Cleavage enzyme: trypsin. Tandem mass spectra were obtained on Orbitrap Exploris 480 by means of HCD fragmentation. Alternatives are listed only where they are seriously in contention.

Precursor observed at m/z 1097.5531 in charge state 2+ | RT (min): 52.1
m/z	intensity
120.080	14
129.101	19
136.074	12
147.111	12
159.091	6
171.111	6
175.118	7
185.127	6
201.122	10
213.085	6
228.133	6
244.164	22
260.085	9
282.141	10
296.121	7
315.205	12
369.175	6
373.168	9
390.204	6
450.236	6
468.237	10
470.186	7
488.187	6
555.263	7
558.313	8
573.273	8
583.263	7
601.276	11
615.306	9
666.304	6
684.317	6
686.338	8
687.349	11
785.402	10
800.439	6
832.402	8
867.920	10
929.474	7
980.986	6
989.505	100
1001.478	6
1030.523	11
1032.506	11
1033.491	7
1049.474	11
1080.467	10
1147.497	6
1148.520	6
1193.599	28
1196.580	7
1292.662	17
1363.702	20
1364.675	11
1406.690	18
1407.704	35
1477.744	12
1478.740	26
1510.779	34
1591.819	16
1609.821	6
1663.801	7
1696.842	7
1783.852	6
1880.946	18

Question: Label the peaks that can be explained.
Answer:
147.111 → y1 +K
244.164 → y2 +P
315.205 → y3 +A
558.313 → y5 +KD
687.349 → y6 +E
800.439 → y7 +L
929.474 → y8 +E
1030.523 → y9 +T
1193.599 → y10 +Y
1292.662 → y11 +V
1363.702 → y12 +A
1510.779 → y13 +F
1609.821 → y14 +V
1696.842 → y15 +S
1880.946 → y17 +PS
989.505 → y18++ +P
684.317 → b7
1001.478 → b10 +FAV
129.101 → y1-H2O
1591.819 → y14-H2O
980.986 → y18-NH3++
296.121 → b3-H2O
666.304 → b7-H2O
171.111 → int. AV
282.141 → int. PPS
369.175 → int. PPSS
373.168 → int. EKD
615.306 → int. PPSSVF
120.080 → imm(F)
136.074 → imm(Y)

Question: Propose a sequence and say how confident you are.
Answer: DTPPSSVFAVYTELEKDAPK (very high)

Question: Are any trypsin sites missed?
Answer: Yes: after K16 (1 in all).

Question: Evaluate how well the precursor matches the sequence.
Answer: Taking 1097.5493 as the calculated m/z, the error equals +3.4 ppm.

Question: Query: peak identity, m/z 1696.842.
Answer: m/z 1696.842 represents y15, namely the last 15 residues (SVFAVYTELEKDAPK), charge 1+.